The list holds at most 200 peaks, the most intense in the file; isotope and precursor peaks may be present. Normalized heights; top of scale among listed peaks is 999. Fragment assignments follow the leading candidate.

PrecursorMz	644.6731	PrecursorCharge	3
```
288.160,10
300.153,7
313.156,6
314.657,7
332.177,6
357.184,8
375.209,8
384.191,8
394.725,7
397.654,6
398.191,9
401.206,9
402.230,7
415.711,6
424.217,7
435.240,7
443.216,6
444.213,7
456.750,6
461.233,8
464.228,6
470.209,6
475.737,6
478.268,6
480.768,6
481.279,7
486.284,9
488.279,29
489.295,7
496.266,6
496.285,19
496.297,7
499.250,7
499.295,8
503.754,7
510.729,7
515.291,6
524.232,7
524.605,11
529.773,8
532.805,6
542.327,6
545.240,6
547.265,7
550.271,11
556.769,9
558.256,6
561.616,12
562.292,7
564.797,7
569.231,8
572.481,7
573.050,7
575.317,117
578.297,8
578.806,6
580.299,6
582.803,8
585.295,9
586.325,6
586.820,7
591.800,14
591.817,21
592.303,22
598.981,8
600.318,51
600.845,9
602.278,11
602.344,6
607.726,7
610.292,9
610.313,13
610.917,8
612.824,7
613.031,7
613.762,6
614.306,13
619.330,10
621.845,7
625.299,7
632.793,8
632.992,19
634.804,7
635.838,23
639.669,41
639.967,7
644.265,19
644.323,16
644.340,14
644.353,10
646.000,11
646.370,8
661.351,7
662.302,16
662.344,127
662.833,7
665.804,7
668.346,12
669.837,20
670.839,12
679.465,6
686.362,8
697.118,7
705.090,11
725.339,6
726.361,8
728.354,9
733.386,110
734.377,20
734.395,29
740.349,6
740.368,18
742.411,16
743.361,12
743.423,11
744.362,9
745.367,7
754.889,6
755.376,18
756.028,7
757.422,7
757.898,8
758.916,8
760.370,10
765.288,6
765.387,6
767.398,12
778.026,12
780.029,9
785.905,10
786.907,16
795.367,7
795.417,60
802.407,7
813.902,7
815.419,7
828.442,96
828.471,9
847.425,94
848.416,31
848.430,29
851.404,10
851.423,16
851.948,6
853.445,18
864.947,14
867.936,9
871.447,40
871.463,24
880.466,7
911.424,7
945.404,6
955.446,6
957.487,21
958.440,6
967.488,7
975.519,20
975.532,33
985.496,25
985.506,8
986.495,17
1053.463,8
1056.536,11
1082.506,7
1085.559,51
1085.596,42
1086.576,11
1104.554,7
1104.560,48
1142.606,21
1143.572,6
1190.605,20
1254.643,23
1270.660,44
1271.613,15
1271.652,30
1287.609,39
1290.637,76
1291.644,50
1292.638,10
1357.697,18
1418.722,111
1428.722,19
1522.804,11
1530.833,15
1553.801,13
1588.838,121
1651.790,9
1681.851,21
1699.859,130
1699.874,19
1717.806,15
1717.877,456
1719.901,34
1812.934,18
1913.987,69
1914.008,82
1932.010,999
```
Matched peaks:
- y4, 488.279
- y5 +S, 575.317
- y5²⁺, 288.160
- y6 +S, 662.344
- y7 +A, 733.386
- y8 +N, 847.425
- y8²⁺, 424.217
- y9 +K, 975.519
- y10 +E, 1104.560
- y11²⁺ +D, 610.292
- y12 +A, 1290.637
- y13 +K, 1418.722
- y15 +GL, 1588.838
- y16 +E, 1717.877
- b4, 401.206
- b8, 828.442
- b9 +E, 957.487
- b10 +K, 1085.596
- b11²⁺ +N, 600.318
- b12 +A, 1270.660
- b12²⁺, 635.838
- b13 +S, 1357.697
- y3-H2O, 357.184
- y8-NH3²⁺, 415.711
- y14-NH3²⁺, 757.898
- y15-H2O²⁺, 785.905
- y16-H2O, 1699.859
- y17-H2O, 1812.934
- b5-H2O, 496.285
- b11-NH3²⁺, 591.800
- prec, 1932.010
- internal IEG, 300.153
- internal KADE, 444.213
- y7+i, 734.395
- y8+i, 848.430
- y12+i, 1291.644
- y12+2i, 1292.638
Suggested sequence: TIEGLKADEKNASSIAER
Est. probability: 0.99
Molecular formula: C80H138N24O31
Monoisotopic mass: 1930.9960 Da
Precursor error: +0.8 ppm
Intensity explained: 60%
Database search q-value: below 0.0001
Residues the ladder does not order: T1-I2, I15-R18

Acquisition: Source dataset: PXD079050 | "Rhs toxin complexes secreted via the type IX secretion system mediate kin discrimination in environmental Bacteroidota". Sampled organism(s): Chryseobacterium nematophagum. The sample: material: culture supernatant (secreted proteins); genotype: wild type; time: overnight culture; extract: TCA precipitation. The enzyme used for digestion was trypsin. These spectra were measured on timsTOF HT.